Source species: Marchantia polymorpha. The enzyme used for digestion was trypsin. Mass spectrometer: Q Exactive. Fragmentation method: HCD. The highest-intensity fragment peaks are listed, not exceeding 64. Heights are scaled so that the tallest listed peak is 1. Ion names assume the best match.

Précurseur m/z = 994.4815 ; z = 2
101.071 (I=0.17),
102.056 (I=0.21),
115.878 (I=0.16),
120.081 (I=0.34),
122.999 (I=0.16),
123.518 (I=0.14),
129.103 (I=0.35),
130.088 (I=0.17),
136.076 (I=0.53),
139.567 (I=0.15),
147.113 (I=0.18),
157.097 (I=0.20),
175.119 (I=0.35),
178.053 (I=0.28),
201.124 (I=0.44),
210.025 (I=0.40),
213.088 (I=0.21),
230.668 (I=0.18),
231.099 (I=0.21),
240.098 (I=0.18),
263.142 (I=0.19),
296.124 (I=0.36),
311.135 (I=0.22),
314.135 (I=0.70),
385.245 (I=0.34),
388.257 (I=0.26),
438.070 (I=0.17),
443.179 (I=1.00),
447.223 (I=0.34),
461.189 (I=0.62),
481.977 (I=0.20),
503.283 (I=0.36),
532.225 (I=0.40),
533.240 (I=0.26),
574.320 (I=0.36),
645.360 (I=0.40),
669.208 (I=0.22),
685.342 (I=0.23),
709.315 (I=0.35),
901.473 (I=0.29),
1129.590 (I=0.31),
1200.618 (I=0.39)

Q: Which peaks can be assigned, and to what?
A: 147.113 is y1 +K; 388.257 is y3 +LQ; 503.283 is y4 +D; 574.320 is y5 +A; 645.360 is y6 +A; 901.473 is y9 +NAA; 1129.590 is y11 +DL; 1200.618 is y12 +A; 231.099 is b2 +(ac)-ST; 461.189 is b4 +TE; 532.225 is b5 +A; 129.103 is y1-H2O; 130.088 is y1-NH3; 213.088 is b2-H2O; 314.135 is b3-H2O; 443.179 is b4-H2O; 102.056 is a1; 101.071 is Q immonium

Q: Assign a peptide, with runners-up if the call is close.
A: (ac)-STTEAQQADLNAAAADLQK
Match probability: 99%

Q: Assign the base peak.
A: m/z 443.179 is labelled b4-H2O, which refers to the first 4 residues (STTE), charge 1+ after loss of water.